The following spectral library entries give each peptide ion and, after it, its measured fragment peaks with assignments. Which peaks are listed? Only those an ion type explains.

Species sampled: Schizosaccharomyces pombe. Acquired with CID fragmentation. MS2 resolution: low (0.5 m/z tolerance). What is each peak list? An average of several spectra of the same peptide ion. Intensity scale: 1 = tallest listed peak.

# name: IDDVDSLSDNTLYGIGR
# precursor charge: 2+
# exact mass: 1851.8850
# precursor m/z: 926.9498
peak_mz	I	annotation
1095.5	1.00	y10
1621.6	0.56	b15
565.4	0.49	y5
402.2	0.36	y4
1295.7	0.29	y12
1096.6	0.28	y10 isotope
1008.5	0.23	y9
1451.6	0.22	b13
758.4	0.22	b7
1622.6	0.22	b15 isotope
1410.7	0.21	y13
917.8	0.21	precursor-H2O++
893.5	0.20	y8
1288.6	0.19	b12
678.3	0.18	y6
1208.7	0.17	y11
1433.6	0.17	b13-H2O
645.3	0.15	b6
558.4	0.14	b5
1452.5	0.14	b13 isotope
1271.5	0.14	b12-NH3
740.3	0.13	b7-H2O
779.6	0.12	y7
1296.6	0.12	y12 isotope
960.3	0.12	b9
END
Match probability: 99%

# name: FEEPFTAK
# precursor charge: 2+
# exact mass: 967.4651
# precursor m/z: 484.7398
peak_mz	I	annotation
692.3	1.00	y6
563.3	0.43	y5
277.1	0.40	b2
249.1	0.30	a2
693.3	0.21	y6 isotope
475.8	0.19	precursor-H2O++
674.3	0.16	y6-H2O
406.1	0.13	b3
564.3	0.07	y5 isotope
821.4	0.06	y7
319.2	0.01	y3
545.2	0.01	y5-H2O
END
Match probability: 99%

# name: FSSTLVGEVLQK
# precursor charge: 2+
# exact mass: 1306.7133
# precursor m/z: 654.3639
peak_mz	I	annotation
772.4	1.00	y7
673.4	0.92	y6
617.3	0.28	b6-H2O
635.2	0.27	b6
645.5	0.25	precursor-H2O++
599.4	0.20	y5-NH3
487.5	0.19	y4
885.4	0.17	y8
518.3	0.17	b5-H2O
536.1	0.16	b5
616.5	0.15	y5
1161.6	0.15	b11
773.4	0.14	y7 isotope
388.4	0.13	y3
1073.7	0.11	y10
803.4	0.09	b8-H2O
508.3	0.08	a5
607.2	0.08	a6
755.5	0.07	y7-NH3
END
Match probability: 99%

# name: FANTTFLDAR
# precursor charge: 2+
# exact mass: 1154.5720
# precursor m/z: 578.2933
peak_mz	I	annotation
569.2	1.00	precursor-H2O++
621.3	0.39	y5
937.4	0.24	y8
722.4	0.24	y6
246.2	0.16	y2
474.3	0.12	y4
517.2	0.11	b5-H2O
823.4	0.11	y7
460.4	0.09	y8-H2O++
535.3	0.09	b5
910.4	0.08	b8
361.3	0.08	y3
622.4	0.06	y5 isotope
778.5	0.06	b7-NH3
434.3	0.05	b4
682.4	0.05	b6
938.5	0.05	y8 isotope
723.3	0.04	y6 isotope
219.1	0.04	b2
END
Match probability: 99%

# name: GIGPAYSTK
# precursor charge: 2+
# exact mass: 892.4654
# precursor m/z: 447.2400
peak_mz	I	annotation
723.3	1.00	y7
362.3	0.74	y7++
724.4	0.27	y7 isotope
333.8	0.16	y6++
666.3	0.16	y6
143.0	0.13	a2
171.0	0.12	b2
569.3	0.05	y5
335.2	0.05	y3
498.3	0.05	y4
667.4	0.04	y6 isotope
228.1	0.04	b3
559.2	0.03	b6
396.3	0.02	b5
END
Match probability: 99%

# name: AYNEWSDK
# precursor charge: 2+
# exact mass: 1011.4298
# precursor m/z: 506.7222
peak_mz	I	annotation
778.3	1.00	y6
207.1	0.23	a2
664.2	0.22	y5 or b5
234.9	0.16	b2
349.2	0.16	y3 or b3
332.1	0.16	b3-NH3 or y3-NH3
535.3	0.16	y4
779.3	0.15	y6 isotope
471.2	0.13	y7++
761.4	0.07	y6-NH3
478.1	0.06	b4
866.3	0.04	b7
461.2	0.04	b4-NH3
244.2	0.03	y2-H2O
941.4	0.03	y7
450.2	0.03	a4
760.4	0.02	y6-H2O
848.3	0.02	b7-H2O
END
Match probability: 99%